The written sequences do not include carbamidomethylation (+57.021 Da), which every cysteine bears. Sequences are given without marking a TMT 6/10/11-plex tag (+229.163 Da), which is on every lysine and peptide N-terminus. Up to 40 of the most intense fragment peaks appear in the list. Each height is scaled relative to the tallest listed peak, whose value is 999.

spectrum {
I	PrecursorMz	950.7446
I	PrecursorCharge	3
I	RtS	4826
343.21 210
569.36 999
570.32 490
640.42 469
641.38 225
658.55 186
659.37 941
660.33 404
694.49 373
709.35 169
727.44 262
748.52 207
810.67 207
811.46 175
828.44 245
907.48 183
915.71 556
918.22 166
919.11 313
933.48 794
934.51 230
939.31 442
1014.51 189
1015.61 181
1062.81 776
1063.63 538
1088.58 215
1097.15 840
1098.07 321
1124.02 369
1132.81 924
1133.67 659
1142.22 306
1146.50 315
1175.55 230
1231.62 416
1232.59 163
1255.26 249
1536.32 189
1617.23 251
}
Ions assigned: 343.21 y3 +PAR; 569.36 y5 +PE; 640.42 y6 +A; 727.44 y7 +S; 828.44 y8 +T; 1014.51 y10 +AD; 659.37 b5; 1062.81 b20^2+; 1132.81 b22-18^2+; 709.35 y13^2+ or y7-18; 810.67 y15^2+ or b15^2+; 919.11 y17^2+ or b17^2+; 1231.62 y12 or b12; 570.32 y5 iso1; 660.33 b5 iso1
Peptide candidates:
- AASAEPSGGGCGSDWGCADTSAPEPAR [good]
Modifications: only the fixed ones | Chemical formula: C112[13C]4H177N34[15N]O45S2 | Mass error: -2.2 ppm | Bonds covered: 7 of 26 | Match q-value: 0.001 | Protein: E3 ubiquitin-protein ligase RNF217 (RNF217, Q8TC41) | Stretches of unproven order: A1-E5, P6-C17, A18-D19, P23-E24, P25-R27

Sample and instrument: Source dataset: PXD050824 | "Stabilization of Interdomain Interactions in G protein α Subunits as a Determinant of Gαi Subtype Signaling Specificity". The sample analysed here came from Homo sapiens. Cleavage enzyme: trypsin. Instrument: Orbitrap Fusion, CID. Fragment masses are of low resolution, good to about 0.5 m/z.